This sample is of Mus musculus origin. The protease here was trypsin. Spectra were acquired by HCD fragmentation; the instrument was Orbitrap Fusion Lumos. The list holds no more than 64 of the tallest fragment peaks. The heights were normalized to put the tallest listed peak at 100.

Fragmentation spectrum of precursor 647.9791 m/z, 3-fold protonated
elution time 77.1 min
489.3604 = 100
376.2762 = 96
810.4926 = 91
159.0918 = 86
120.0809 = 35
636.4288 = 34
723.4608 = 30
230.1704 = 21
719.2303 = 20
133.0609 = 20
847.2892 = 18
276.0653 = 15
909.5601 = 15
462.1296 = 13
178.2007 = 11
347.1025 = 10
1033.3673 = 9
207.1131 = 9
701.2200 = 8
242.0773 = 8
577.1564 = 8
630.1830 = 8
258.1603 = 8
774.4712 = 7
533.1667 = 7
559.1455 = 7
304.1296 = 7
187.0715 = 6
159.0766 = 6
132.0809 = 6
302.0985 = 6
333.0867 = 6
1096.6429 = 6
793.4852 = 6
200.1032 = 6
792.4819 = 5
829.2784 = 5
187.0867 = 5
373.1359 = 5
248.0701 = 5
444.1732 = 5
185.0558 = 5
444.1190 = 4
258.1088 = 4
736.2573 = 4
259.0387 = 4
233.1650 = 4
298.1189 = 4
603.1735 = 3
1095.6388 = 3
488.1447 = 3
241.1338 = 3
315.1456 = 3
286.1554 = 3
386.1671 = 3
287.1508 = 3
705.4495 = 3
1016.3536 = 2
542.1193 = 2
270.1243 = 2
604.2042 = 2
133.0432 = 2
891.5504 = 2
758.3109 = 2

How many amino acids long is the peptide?
Number of residues: 15.

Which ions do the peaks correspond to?
376.2762 = y1 +K(+229.16); 489.3604 = y2 +L; 636.4288 = y3 +F; 723.4608 = y4 +S; 810.4926 = y5 +S; 909.5601 = y6 +V; 1095.6388 = y7 +W; 276.0653 = b2 +DC(+57.02); 333.0867 = b3 +G; 462.1296 = b4 +E; 577.1564 = b5 +D; 719.2303 = b7 +AA; 847.2892 = b8 +Q; 1033.3673 = b9 +W; 705.4495 = y4-H2O; 792.4819 = y5-H2O; 891.5504 = y6-H2O; 444.1190 = b4-H2O; 559.1455 = b5-H2O; 630.1830 = b6-H2O; 701.2200 = b7-H2O; 829.2784 = b8-H2O; 248.0701 = a2; 159.0766 = int GE-CO; 187.0715 = int GE; 200.1032 = int AQ; 258.1088 = int DAA; 258.1603 = int WV-CO; 286.1554 = int WV; 287.1508 = int QW-CO; 302.0985 = int GED; 315.1456 = int QW; 347.1025 = int C(+57.02)GE; 373.1359 = int GEDA; 386.1671 = int DAAQ; 120.0809 = immonium F; 133.0432 = immonium C(cam); 159.0918 = immonium W; 230.1704 = cleaved tag; 793.4852 = y5-H2O isotope

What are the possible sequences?
DC(+57.02)GEDAAQWVSSFLK(+229.16)
Chance of being right: 99%

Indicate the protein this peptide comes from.
Mitochondrial amidoxime-reducing component 1 (Mtarc1, Q9CW42), residues 163 to 177.

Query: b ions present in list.
b2, b3, b4, b5, b7, b8 and b9.

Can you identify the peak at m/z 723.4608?
Ion y4 is the peak at m/z 723.4608: the last 4 residues (SFLK), charge 1+.

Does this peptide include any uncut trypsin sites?
No missed cleavages.